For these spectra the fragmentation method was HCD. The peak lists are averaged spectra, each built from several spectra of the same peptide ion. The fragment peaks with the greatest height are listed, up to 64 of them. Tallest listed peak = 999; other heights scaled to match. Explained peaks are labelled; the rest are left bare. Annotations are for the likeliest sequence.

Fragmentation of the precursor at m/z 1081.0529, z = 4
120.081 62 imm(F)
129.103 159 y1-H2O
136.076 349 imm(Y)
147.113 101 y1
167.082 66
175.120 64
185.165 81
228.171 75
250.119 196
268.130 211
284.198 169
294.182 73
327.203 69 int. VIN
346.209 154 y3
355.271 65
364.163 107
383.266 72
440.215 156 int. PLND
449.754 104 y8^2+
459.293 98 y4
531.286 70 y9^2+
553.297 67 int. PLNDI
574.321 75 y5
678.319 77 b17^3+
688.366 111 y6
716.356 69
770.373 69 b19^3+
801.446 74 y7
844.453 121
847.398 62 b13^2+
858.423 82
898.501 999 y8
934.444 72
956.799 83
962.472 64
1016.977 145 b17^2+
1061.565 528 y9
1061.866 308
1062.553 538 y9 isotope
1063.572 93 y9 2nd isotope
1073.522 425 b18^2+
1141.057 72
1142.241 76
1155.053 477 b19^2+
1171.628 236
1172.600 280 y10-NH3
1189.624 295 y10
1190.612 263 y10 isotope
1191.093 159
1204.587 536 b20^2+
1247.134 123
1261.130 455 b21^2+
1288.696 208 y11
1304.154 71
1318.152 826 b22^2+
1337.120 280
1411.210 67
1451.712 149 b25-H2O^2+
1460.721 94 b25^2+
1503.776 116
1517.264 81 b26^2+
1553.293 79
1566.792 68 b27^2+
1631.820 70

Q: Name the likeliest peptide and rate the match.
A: WAFNREEVMLTC[Carbamidomethyl]RPGNALYVINPSTLVQYPLNDIAQK
Chance of being right: 99%
Runners-up: -

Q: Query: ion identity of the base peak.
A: That's y8 at m/z 898.501, in other words the last 8 residues (PLNDIAQK), charge 1+.